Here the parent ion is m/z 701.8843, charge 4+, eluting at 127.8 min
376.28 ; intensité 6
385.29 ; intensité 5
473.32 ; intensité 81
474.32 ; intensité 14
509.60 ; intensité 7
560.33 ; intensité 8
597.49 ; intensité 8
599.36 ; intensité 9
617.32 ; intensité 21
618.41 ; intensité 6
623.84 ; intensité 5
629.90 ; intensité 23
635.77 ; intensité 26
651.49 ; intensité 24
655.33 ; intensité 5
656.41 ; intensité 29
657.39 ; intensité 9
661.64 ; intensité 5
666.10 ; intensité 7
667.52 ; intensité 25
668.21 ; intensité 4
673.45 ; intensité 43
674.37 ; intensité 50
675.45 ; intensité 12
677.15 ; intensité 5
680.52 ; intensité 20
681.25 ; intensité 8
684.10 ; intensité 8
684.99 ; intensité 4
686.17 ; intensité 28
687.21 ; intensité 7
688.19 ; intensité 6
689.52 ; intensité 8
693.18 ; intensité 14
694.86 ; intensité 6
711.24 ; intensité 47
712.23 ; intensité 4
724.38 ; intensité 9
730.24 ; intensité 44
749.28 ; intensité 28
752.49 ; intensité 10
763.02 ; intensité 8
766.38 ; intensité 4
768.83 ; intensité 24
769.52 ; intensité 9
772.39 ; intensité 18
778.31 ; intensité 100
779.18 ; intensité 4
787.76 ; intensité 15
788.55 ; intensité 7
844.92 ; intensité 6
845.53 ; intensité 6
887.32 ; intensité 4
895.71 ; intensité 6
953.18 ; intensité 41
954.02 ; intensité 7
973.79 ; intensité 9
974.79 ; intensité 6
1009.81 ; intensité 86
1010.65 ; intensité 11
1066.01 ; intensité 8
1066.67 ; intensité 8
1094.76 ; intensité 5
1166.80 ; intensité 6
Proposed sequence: (tmt)-ESLQEAGK(tmt)SDANTDLIGGSPK(tmt)
Match probability: 0.99
PTMs: a TMT 6/10/11-plex tag on the N-terminus, a TMT 6/10/11-plex tag on K8 and a TMT 6/10/11-plex tag on K21
Formula: C111[13C]12H205N28[15N]3O42
Matched intensity: 42%
Backbone bonds with an ion: 11 of 20
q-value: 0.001
Interpreted peaks:
376.28 y1
473.32 y2
474.32 y2 M+1
560.33 y3
599.36 y4-H2O
617.32 y4
618.41 y4 M+1
651.49 y11^2 or b8^2
656.41 y5-H2O
657.39 y5-H2O M+1
674.37 y5
675.45 y5 M+1
694.86 b9^2
752.49 y13^2 or b10^2
769.52 y6-H2O
844.92 b12^2
887.32 b6
895.71 b13^2
953.18 b14^2
1009.81 b15^2
1066.01 b16^2
1094.76 b17^2
1166.80 b19^2

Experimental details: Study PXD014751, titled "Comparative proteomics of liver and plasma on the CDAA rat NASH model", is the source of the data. Organism: Rattus norvegicus. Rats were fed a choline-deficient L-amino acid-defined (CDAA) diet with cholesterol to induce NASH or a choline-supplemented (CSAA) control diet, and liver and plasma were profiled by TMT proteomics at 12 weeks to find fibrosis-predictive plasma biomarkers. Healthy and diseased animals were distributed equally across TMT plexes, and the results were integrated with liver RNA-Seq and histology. Experimental condition: strain: Han Wistar (RjHan:WI); time: 12 weeks on diet; diet: CDAA and CSAA animals mixed in one TMT plex. Protease used: trypsin. Acquisition: CID on Orbitrap Fusion Lumos. Fragment m/z values are accurate only to about 0.5.